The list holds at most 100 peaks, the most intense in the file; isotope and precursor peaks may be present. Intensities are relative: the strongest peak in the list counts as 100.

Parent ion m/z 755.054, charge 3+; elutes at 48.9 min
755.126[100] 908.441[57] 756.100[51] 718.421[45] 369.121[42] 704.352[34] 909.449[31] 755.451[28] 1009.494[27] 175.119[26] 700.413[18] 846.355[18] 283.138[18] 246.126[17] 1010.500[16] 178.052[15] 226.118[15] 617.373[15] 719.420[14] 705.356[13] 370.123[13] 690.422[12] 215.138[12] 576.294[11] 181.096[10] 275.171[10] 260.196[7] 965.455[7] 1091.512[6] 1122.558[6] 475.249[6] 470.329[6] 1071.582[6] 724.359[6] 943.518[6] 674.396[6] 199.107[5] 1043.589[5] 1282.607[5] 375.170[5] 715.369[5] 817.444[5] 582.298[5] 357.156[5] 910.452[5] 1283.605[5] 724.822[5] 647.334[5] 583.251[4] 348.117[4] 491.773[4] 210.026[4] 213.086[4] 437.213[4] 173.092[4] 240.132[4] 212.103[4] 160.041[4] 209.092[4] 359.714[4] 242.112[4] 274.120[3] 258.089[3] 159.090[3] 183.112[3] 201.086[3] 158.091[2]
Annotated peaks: 275.171: y3, 283.138: int. PQG, 359.714: b6^2+, 475.249: y5, 491.773: b9-H2O^2+, 576.294: y6, 617.373: b5, 647.334: y7, 690.422: a6, 700.413: b6-H2O, 704.352: y8, 705.356: y8 isotope, 718.421: b6, 719.420: b6 isotope, 817.444: y9, 943.518: b8, 1043.589: a10, 1071.582: b10, 1091.512: y12
Candidate: RVTLFTPQGATGGC[+57.0215]IGATAEGAK
Posterior probability: 0.99
Other candidates: none
Chemical formula: C96H159N29O32S; Bond coverage: 11 of 22; Source protein: UPF3 regulator of nonsense transcripts homolog B (yeast) (Upf3b, Q3ULL6); Protein positions: 13-35; Order not fixed by the main ion series: R1-F5, P7-Q8, G9-A10, G12-C14, A19-E20, G21-K23

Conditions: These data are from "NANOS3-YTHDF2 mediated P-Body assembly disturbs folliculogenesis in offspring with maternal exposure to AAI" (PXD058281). Source species: Mus musculus. Experimental condition: extract: DDX6 immunoprecipitation. The digestion used trypsin. Instrument: Q Exactive HF (fragmentation by HCD).